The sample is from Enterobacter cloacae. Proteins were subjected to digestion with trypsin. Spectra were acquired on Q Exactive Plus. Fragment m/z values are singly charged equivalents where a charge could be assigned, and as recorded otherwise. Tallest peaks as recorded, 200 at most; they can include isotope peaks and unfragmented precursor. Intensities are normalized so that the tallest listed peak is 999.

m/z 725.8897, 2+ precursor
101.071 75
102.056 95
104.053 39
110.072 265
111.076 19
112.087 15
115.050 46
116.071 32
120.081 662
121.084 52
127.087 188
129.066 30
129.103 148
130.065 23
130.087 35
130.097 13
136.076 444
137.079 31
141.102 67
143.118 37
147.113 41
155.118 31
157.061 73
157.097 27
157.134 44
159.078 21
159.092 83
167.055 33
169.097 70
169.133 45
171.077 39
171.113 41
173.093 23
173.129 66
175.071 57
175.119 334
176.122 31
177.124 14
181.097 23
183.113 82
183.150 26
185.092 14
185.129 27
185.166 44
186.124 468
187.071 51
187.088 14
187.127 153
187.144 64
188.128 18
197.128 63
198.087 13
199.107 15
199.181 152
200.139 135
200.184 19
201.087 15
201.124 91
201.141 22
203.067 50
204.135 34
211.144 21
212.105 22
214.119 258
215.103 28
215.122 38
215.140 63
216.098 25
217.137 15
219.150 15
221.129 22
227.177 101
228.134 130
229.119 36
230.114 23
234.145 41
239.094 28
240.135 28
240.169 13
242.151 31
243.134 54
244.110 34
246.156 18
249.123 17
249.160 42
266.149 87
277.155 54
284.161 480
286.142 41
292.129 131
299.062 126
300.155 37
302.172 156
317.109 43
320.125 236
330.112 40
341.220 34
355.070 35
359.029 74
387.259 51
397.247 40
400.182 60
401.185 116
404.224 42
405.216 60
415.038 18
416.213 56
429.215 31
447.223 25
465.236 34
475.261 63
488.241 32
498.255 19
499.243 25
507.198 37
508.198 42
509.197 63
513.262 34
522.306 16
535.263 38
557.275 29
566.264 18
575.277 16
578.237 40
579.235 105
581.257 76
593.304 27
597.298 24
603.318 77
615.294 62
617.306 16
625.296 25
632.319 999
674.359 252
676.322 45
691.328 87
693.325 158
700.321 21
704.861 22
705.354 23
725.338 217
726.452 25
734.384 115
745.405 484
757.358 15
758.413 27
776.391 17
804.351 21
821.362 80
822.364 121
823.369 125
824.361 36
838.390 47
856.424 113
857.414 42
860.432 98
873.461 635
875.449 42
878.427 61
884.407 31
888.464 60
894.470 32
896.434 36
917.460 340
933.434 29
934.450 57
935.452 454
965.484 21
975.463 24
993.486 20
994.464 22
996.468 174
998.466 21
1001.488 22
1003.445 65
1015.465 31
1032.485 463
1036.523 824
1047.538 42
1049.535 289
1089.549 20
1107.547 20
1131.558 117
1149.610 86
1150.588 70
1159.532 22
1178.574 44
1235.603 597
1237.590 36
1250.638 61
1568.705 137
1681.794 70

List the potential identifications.
LSTLYQLPTMQR, probability 99%

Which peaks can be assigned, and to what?
y1 +R at 175.119 | y4 +TMQ at 535.263 | y5 +P at 632.319 | y6 +L at 745.405 | y7 +Q at 873.461 | y8 +Y at 1036.523 | y9 +L at 1149.610 | b2 +LS at 201.124 | b3 +T at 302.172 | y5-17 at 615.294 | y7-17 at 856.424 | b2-18 at 183.113 | b3-18 at 284.161 | b4-18 at 397.247 | a2 at 173.129 | LYQ internal at 405.216 | STLY internal at 465.236 | imm(Q) at 101.071 | imm(M) at 104.053 | imm(R-17) at 112.087 | imm(Y) at 136.076 | imm(Y) M+1 at 137.079 | y1 M+1 at 176.122

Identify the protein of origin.
Transcription-repair-coupling factor (mfd, A0A7H8UIK5), residues 92 to 103; the same sequence is also encoded elsewhere (other genes: 1).

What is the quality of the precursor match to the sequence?
Theoretical m/z 725.8898; mass error -0.1 ppm.

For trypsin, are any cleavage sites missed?
Zero missed sites.

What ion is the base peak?
The signal at m/z 632.319 corresponds to y5, namely the last 5 residues (PTMQR), charge 1+.